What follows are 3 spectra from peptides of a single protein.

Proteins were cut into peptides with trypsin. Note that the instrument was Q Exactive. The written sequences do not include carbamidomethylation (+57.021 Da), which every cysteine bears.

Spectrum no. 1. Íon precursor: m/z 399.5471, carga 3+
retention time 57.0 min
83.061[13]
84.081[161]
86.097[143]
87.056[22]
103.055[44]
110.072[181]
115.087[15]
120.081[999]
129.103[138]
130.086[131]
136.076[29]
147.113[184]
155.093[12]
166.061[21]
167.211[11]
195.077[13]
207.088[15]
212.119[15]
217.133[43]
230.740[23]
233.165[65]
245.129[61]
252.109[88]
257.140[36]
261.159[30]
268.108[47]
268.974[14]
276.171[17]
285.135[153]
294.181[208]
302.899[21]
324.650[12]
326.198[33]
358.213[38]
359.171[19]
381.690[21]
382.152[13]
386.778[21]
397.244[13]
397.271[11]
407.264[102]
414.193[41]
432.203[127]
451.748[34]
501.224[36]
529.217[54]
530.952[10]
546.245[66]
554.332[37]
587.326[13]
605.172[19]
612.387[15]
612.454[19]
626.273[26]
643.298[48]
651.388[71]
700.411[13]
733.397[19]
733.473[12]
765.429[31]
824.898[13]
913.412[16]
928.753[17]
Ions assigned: 147.113 y1, 294.181 y2, 407.264 y3, 554.332 y4, 651.388 y5, 326.198 y5++, 765.429 y6, 451.748 y7++, 432.203 b3, 546.245 b4, 643.298 b5, 129.103 y1-H2O, 130.086 y1-NH3, 276.171 y2-H2O, 414.193 b3-H2O, 529.217 b4-NH3, 626.273 b5-NH3, 217.133 internal PF-CO, 233.165 internal FL-CO, 245.129 internal PF, 252.109 internal HN, 257.140 internal FH-CO, 261.159 internal FL, 285.135 internal FH, 358.213 internal PFL, 359.171 internal NPF, 84.081 imm K-NH3, 86.097 imm L/I, 87.056 imm N, 110.072 imm H, 120.081 imm F
Potential peptides: {"FFHNPFLFK": "99%"}

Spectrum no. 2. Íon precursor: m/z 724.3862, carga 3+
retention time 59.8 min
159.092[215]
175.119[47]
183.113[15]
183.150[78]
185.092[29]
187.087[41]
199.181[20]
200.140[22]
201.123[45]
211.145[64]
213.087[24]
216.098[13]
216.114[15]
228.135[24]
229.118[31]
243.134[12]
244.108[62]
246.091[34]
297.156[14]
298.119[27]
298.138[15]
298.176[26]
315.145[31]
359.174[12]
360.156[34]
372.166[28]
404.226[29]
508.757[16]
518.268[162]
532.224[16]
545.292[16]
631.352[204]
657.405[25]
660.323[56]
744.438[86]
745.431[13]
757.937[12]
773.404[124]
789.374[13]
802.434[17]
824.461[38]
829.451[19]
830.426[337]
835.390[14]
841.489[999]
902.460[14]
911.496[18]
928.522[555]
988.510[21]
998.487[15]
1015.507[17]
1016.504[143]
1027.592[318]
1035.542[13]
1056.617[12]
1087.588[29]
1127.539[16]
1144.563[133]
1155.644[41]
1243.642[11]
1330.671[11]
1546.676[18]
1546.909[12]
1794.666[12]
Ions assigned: 175.119 y1, 404.226 y4, 518.268 y5, 631.352 y6, 744.438 y7, 841.489 y8, 928.522 y9, 1027.592 y10, 1155.644 y11, 545.292 b5, 660.323 b6, 773.404 b7, 830.426 b8, 1016.504 b9, 508.757 b9++, 1144.563 b10, 1243.642 b11, 1330.671 b12, 824.461 y8-NH3, 911.496 y9-NH3, 998.487 b9-H2O, 1127.539 b10-NH3, 802.434 a8, 988.510 a9, 183.113 internal LS-H2O, 183.150 internal PL-CO, 185.092 internal SP, 200.140 internal QV-CO, 201.123 internal LS, 211.145 internal PL, 216.114 internal GW-CO, 228.135 internal QV, 229.118 internal DI, 244.108 internal GW, 298.176 internal SPL, 315.145 internal WQ, 372.166 internal GWQ, 159.092 imm W
Potential peptides: {"KLSTDDIGWQVSPLINATGR": "99%"}

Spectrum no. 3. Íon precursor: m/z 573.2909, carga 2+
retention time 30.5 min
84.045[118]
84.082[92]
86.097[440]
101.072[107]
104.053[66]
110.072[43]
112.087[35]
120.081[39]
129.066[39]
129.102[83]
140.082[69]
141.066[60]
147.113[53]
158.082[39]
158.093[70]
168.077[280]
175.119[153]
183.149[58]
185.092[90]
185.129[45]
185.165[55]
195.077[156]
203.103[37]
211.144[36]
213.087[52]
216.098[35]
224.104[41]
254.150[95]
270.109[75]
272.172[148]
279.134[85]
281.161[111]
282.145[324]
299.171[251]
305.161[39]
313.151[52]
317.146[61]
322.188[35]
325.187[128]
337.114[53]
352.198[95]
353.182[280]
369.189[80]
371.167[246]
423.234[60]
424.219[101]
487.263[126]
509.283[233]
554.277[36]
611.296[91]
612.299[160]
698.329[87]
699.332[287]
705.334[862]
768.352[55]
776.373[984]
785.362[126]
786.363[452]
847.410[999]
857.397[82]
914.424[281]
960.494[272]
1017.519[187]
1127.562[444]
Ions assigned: 175.119 y1, 272.172 y2, 487.263 y4, 705.334 y6, 776.373 y7, 847.410 y8, 960.494 y9, 1017.519 y10, 299.171 b3, 369.189 y3-NH3, 168.077 b2-H2O, 281.161 b3-H2O, 282.145 b3-NH3, 352.198 b4-H2O, 353.182 b4-NH3, 423.234 b5-H2O, 424.219 b5-NH3, 554.277 b6-H2O, 101.072 a1, 158.093 a2, 185.129 internal LA, 216.098 internal TN, 313.151 internal TNP, 84.045 imm Q-NH3, 86.097 imm L/I, 104.053 imm M, 112.087 imm R-NH3
Potential peptides: {"QGLAAMSTNPR": "99%"}

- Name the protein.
  Single-stranded-DNA-specific exonuclease RecJ (recJ, A0A0B7GSF0, Treponema phagedenis).

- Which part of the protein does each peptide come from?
  FFHNPFLFK (51-59), QGLAAMSTNPR (382-392), KLSTDDIGWQVSPLINATGR (408-427).

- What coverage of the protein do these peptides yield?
  40/709 residues (6%).